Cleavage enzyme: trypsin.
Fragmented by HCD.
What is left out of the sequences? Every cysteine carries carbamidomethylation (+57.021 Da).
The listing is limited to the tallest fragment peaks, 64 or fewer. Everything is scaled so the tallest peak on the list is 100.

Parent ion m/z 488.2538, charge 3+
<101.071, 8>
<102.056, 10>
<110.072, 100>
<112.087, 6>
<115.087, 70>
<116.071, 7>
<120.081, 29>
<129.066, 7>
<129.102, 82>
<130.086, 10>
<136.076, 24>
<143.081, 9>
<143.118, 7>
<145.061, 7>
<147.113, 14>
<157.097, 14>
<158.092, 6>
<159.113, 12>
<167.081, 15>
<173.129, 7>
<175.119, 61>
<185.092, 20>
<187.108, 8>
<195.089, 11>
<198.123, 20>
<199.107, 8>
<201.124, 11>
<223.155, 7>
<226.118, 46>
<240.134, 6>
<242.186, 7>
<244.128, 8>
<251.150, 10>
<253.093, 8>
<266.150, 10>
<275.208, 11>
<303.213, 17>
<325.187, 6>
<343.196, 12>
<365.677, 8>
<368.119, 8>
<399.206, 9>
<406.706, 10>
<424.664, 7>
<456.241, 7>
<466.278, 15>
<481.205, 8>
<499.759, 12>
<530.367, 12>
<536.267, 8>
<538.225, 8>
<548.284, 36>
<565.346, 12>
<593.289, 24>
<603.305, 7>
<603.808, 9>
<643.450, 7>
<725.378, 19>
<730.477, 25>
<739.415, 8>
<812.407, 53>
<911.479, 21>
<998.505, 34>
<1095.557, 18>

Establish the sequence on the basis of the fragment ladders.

Precursor (3+) at m/z 488.2538: neutral mass 1461.740 Da.

y-ion ladder, read starting at the C-terminus, from H2O plus a proton (19.018):
y1 175.119: +156.101 = R
y2 303.213: +128.094 = K
y3 466.278: +163.065 = Y
y4 565.346: +99.068 = V
y5 725.378: +160.032 = C(+57.02)
y6 812.407: +87.029 = S
y7 911.479: +99.072 = V
y8 998.505: +87.026 = S
y9 1095.557: +97.052 = P
MH+ exceeds the last y ion by 367.19, corresponding to a gap of unknown composition

b ions, from the N-terminus, starting at a proton (1.007):
b2 143.081: +142.074 = perhaps A + A
b3 240.134: +97.053 = P

The complement of y 1095.557 lies 128.06 from b 240.134: Q

That gives [142.074]PQPSVSCVYKR; these steps do not settle the rest.

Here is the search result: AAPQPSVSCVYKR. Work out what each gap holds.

142.074 Da is AA, whose residues add up to 142.074.
The peptide's calculated mass is 1461.740 Da.

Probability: 99%
Peak assignments: 115.087 = a2, 175.119 = y1, 812.407 = y6, 548.284 = y9(2+), 998.505 = y8, 136.076 = imm. Y, 911.479 = y7, 725.378 = y5, 1095.557 = y9, 303.213 = y2, 466.278 = y3, 499.759 = y8(2+), 565.346 = y4, 406.706 = y6(2+), 603.808 = y10-NH3(2+), 143.081 = b2, 101.071 = imm. Q, 603.305 = y10-H2O(2+), 456.241 = y7(2+), 158.092 = y1-NH3, 240.134 = b3, 112.087 = imm. R-NH3